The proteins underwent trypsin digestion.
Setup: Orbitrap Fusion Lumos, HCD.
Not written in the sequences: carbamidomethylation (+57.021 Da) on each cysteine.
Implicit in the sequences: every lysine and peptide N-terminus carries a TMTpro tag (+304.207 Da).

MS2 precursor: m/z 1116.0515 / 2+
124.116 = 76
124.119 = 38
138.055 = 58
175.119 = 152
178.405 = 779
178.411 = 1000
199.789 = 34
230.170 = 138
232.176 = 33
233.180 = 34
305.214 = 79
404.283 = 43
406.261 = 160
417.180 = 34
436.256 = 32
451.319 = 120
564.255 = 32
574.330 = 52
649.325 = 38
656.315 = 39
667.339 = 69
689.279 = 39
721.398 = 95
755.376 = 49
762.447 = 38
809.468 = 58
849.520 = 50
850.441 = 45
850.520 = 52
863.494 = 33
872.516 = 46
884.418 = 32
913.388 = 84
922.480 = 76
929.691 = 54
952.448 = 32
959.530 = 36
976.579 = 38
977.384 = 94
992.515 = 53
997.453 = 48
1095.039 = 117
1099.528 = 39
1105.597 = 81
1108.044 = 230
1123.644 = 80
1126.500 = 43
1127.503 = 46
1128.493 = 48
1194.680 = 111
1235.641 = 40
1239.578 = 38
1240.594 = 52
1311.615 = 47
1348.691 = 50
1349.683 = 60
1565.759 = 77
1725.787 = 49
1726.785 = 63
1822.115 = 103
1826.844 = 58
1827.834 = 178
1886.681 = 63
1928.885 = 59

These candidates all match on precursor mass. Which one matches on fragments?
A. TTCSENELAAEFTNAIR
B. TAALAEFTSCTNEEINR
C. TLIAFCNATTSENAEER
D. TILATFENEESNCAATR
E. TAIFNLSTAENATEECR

Candidate A. The number of matched b and y ions is 12 for A, 2 for B, 3 for C, 3 for D and 2 for E.

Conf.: 99%
Labelled peaks: 175.119: y1; 574.330: y5; 721.398: y6; 850.441: y7; 992.515: y9; 1105.597: y10; 1348.691: y12; 406.261: b1; 667.339: b3; 997.453: b6; 1126.500: b7; 1239.578: b8; 649.325: b3-H2O; 305.214: whole tag; 1127.503: b7 isotope; 1349.683: y12 isotope